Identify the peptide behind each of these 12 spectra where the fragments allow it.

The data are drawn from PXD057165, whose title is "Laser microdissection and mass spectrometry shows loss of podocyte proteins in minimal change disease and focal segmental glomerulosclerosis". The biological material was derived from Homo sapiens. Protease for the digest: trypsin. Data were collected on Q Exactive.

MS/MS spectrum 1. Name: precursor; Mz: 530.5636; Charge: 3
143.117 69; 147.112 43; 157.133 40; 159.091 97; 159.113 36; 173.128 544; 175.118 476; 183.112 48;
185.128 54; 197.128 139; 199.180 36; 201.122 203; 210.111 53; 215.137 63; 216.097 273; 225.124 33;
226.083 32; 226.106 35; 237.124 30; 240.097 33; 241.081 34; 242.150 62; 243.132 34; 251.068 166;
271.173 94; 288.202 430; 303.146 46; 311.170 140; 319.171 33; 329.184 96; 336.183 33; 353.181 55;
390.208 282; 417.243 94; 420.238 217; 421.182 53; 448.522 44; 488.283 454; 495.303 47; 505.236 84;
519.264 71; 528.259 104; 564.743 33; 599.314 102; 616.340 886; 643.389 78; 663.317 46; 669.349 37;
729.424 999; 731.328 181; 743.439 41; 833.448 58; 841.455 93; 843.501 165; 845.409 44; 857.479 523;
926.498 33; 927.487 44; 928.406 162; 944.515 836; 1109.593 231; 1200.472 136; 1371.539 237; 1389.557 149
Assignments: y1 +R at 175.118, y3 +GS at 319.171, y4 +A at 390.208, y5 +D at 505.236, y12 at 1389.557, b2 +SI at 201.122, b10 at 1200.472, y12-H2O at 1371.539, b2-H2O at 183.112, a2 at 173.128, internal AGS at 216.097
Leading candidate: SIEYSPQLEDAGSR with a calcium ion in place of two protons (+37.947 Da) (unlocalised) (unlikely, 25%)

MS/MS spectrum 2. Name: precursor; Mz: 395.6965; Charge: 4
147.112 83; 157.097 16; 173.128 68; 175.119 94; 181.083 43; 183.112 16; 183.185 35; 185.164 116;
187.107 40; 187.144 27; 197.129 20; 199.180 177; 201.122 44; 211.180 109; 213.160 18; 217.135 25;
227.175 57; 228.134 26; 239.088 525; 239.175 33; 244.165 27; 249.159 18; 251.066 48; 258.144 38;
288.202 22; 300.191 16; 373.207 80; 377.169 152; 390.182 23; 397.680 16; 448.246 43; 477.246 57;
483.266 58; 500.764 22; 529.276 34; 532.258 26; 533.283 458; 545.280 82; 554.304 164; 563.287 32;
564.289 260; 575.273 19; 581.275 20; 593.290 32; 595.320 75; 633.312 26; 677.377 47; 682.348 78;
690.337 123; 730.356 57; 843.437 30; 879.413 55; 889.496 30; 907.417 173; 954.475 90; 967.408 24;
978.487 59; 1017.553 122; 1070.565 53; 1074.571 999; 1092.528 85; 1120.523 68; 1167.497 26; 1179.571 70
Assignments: y1 +K at 147.112, y3 +PE at 373.207, y3 2+ at 187.107, y11 at 1167.497, b2 +VL at 213.160, b3 +S at 300.191, b8 at 907.417, b11 +VGG at 1120.523, y2-H2O at 258.144, a2 at 185.164, a11 at 1092.528
Leading candidate: VLSLAQEQVGGSPEK plus a calcium ion in place of two protons (+37.947 Da), site not determined (possible, 40%)

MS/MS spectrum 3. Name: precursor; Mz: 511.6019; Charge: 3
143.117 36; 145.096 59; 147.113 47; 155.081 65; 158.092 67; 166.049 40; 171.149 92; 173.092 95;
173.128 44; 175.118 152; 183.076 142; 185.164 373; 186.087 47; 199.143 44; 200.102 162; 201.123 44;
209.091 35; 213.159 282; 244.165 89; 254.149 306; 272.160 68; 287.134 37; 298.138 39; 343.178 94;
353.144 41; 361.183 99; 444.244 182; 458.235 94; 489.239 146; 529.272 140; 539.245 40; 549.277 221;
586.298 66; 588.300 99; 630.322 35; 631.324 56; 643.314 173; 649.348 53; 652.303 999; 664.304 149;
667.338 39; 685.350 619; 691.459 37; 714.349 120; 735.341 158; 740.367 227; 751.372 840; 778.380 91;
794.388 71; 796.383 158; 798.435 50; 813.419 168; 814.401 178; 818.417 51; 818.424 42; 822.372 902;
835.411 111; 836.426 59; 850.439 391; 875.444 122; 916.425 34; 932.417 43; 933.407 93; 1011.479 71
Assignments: y1 +K at 147.113, y7 at 649.348, y8 +E at 778.380, y9 +P at 875.444, y15 2+ at 667.338
Leading candidate: GK(+14.02)GGVTGSPEASISGSK (unlikely, 35%)

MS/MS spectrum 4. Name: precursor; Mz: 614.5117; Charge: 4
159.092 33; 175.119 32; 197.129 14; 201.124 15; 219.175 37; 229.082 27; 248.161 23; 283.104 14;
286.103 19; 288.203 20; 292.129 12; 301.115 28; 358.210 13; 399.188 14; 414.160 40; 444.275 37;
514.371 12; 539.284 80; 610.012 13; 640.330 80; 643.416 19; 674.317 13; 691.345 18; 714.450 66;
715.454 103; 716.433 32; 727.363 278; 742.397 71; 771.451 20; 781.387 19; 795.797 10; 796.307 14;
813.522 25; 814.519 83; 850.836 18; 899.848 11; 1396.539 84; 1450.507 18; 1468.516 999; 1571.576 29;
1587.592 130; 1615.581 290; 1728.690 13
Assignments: y2 +TK at 248.161, y4 +YQ at 539.284, y5 +T at 640.330, y6 +S at 727.363, b3 +FGS at 292.129, b13 at 1468.516, b14 +F at 1615.581, b15 +L at 1728.690, y3-H2O at 358.210, b13-H2O at 1450.507, a14 at 1587.592, p-H2O 4+ at 610.012, internal LS at 201.124
Leading candidate: FGSYC(+57.02)PTTC(+57.02)GIADFLSTYQTK with a calcium ion in place of two protons (+37.947 Da) (unlocalised) (possible, 40%)

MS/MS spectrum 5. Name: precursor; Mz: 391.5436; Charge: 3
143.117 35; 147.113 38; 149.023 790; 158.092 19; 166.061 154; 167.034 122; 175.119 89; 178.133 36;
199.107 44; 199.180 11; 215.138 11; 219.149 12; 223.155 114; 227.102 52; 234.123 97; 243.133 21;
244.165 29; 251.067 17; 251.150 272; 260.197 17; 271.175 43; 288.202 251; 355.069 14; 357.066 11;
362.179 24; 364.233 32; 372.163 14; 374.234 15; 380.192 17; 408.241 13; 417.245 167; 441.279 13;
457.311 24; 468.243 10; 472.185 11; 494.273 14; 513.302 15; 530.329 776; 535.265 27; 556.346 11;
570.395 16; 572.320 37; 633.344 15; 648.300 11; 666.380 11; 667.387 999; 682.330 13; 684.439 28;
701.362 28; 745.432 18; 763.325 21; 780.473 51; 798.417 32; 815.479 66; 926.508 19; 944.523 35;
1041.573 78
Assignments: y1 +K at 147.113, y2 +P at 244.165, y4 +K(+14.02)A at 457.311, y5 +I at 570.395, y6 +N at 684.439, y7 +M at 815.479, y7 2+ at 408.241, y8 +E at 944.523, y9 +P at 1041.573, y8-H2O at 926.508
Leading candidate: MPEMNIK(+14.02)APK (possible, 40%)

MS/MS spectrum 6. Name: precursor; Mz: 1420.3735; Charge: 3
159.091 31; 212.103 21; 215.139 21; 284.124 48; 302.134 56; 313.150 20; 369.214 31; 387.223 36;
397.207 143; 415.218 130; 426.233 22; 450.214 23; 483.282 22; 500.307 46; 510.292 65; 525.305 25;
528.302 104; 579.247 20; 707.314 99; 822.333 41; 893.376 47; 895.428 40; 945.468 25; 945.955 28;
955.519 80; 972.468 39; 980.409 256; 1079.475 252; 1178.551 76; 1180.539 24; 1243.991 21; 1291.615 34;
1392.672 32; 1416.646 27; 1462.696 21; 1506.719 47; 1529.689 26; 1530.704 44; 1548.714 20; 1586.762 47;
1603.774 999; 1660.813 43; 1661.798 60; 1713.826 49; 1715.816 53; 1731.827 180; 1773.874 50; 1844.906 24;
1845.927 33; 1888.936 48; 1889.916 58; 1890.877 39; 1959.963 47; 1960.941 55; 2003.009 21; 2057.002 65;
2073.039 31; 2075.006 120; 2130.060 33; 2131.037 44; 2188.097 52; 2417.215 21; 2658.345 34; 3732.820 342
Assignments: y14 at 1548.714, y15 +I at 1661.798, y17 +DI at 1889.916, y17 2+ at 945.468, y37 2+ at 2073.039, y13-NH3 at 1416.646, y14-H2O at 1530.704, y22-NH3 2+ at 1180.539
Leading candidate: IVGN(+0.98)LLYYRYMNPAIVAPDGFDIIDMTAGGQINSDQRR with an M+1 precursor (unlikely, 35%); else IVGNLLYYRYMN(+0.98)PAIVAPDGFDIIDMTAGGQINSDQRR with an M+1 precursor (unlikely, 15%)

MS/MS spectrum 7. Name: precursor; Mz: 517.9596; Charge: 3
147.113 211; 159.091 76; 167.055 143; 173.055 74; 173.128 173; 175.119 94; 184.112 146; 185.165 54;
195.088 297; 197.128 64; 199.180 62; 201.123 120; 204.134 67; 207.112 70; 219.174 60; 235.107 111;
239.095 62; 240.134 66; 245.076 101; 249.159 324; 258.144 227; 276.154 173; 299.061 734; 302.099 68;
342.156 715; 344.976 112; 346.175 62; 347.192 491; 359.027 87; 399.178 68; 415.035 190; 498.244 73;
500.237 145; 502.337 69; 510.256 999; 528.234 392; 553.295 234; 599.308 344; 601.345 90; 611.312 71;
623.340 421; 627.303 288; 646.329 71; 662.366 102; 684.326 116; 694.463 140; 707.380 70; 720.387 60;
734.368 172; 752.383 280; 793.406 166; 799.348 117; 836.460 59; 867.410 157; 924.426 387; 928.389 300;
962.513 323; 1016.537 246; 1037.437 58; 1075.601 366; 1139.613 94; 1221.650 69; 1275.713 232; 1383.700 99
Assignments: y1 +K at 147.113, y2 +G at 204.134, y3 +E(+14.02) at 347.192, y9 at 962.513, y10 +L at 1075.601, y12 +SI at 1275.713, b3-H2O at 346.175, a2 at 249.159
Leading candidate: LYSILGTTLKDE(+14.02)GK (unlikely, 25%); else LYSILGTTLK(+14.02)DEGK (unlikely, 10%)

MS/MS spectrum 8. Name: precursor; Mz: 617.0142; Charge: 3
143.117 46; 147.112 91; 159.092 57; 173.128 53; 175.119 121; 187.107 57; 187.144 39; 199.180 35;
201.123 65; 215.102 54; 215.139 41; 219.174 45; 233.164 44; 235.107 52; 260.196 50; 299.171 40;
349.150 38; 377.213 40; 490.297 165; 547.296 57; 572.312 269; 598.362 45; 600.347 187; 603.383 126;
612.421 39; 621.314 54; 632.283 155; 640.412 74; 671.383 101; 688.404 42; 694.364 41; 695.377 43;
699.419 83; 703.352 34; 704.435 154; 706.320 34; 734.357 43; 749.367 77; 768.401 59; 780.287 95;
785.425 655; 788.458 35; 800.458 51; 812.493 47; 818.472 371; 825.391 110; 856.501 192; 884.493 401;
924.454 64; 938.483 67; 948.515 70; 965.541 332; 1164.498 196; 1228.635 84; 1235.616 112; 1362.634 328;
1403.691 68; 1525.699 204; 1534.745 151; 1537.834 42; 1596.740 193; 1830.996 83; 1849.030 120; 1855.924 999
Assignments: y1 +R at 175.119, y3 +TT at 377.213, y4 +L at 490.297, y5 +I at 603.383, y6 +T at 704.435, y7 +N at 818.472, y8 +F at 965.541, b5 at 572.312, b6 +V at 671.383, b7 +N at 785.425, b8 +V at 884.493, y7-H2O at 800.458, y8-NH3 at 948.515, b7-NH3 at 768.401, b11-H2O at 1228.635, a8 at 856.501, p at 1849.030
Leading candidate: RK(+14.02)GTDVNVFNTILTTR (likely, 65%); else RKGTD(+14.02)VNVFNTILTTR (unlikely, 10%); else R(+14.02)KGTDVNVFNTILTTR (unlikely, 5%)

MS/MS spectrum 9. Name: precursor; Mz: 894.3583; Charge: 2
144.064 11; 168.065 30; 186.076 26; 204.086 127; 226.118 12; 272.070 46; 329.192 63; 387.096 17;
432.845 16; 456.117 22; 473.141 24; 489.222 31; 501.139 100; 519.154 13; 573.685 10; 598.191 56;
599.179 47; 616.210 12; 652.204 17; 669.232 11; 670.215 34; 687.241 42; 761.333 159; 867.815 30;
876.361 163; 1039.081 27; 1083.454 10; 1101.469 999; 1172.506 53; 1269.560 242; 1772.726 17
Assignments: y3 +PGR at 329.192, y4 +C(+57.02) at 489.222, y8 at 761.333, y9 +N(+0.98) at 876.361, y11 +PQ at 1101.469, y12 +A at 1172.506, y13 +P at 1269.560, b4 at 519.154, b6 +PA at 687.241, y11-H2O at 1083.454, b2-H2O at 272.070, b3-H2O at 387.096, b4-H2O at 501.139, b5-H2O at 598.191, b5-NH3 at 599.179, b6-H2O at 669.232, b6-NH3 at 670.215, internal PQ at 226.118
Leading candidate: EC(+57.02)DNPAPQN(+0.98)GGASC(+57.02)PGR (probable, 90%)
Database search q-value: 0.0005

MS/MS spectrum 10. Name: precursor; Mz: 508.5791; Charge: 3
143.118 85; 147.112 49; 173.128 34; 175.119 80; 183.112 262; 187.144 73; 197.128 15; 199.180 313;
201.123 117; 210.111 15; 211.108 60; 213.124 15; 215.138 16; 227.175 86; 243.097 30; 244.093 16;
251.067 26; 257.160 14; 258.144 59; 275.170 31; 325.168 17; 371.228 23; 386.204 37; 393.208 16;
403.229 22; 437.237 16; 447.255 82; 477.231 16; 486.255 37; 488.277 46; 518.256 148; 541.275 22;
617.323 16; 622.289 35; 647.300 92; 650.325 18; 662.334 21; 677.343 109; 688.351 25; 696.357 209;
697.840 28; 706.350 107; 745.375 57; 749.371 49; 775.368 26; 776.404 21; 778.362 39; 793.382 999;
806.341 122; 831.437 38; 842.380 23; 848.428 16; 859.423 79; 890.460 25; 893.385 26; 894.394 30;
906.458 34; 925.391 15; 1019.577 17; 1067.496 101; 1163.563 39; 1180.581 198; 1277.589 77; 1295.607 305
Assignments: y1 +K at 147.112, y2 +Q at 275.170, y3 +Q at 403.229, y4 +D at 518.256, y5 +E at 647.300, y7 +DY at 925.391, y8 +K(+14.02) at 1067.496, y9 +L at 1180.581, y10 +D at 1295.607, y11 2+ +V at 697.840, y2-H2O at 257.160, y2-NH3 at 258.144, y3-NH3 at 386.204, y9-NH3 at 1163.563, y10-H2O at 1277.589, b2-H2O at 211.108, b6-H2O at 696.357, b7-H2O at 859.423, a2 at 201.123, internal DLK(+14.02) at 371.228, internal DLK(+14.02)D at 486.255
Leading candidate: EVDLK(+14.02)DYEDQQK (probable, 90%)
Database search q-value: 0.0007

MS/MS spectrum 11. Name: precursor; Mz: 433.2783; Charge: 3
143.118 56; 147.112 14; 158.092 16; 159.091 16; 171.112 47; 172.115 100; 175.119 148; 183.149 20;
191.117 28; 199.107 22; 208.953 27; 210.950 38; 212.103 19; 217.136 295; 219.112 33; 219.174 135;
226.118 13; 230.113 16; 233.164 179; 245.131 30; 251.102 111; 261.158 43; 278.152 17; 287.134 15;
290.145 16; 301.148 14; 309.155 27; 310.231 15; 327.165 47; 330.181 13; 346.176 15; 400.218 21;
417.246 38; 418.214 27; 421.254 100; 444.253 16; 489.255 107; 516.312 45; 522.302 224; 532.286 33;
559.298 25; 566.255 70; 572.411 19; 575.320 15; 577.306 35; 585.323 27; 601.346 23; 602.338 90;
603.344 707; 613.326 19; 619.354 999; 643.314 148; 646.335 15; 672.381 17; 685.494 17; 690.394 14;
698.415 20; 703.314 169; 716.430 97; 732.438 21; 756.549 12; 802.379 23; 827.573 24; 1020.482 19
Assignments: y1 +K at 147.112, y5 at 572.411, y6 +L at 685.494, y8 +AA at 827.573, b2 +AV at 171.112, b5 +ASA at 400.218, b8 +AAA at 613.326, a2 at 143.118
Leading candidate: AVASAAAALVLK(+14.02)AK (unlikely, 35%)

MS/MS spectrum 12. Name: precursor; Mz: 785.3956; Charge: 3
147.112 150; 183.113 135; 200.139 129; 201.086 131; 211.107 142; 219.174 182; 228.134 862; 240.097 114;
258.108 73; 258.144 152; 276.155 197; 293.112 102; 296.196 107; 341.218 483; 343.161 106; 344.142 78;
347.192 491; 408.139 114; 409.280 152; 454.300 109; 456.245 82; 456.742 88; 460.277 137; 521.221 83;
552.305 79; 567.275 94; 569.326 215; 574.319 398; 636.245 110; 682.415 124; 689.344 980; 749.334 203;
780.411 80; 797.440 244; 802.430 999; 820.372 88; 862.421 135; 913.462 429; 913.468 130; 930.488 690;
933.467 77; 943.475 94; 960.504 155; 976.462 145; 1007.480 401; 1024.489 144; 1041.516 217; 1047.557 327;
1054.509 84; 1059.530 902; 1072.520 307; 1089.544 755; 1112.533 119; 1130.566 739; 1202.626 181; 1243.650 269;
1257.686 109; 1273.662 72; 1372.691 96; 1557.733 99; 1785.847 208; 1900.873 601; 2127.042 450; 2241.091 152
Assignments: no assignments
Leading candidate: unknown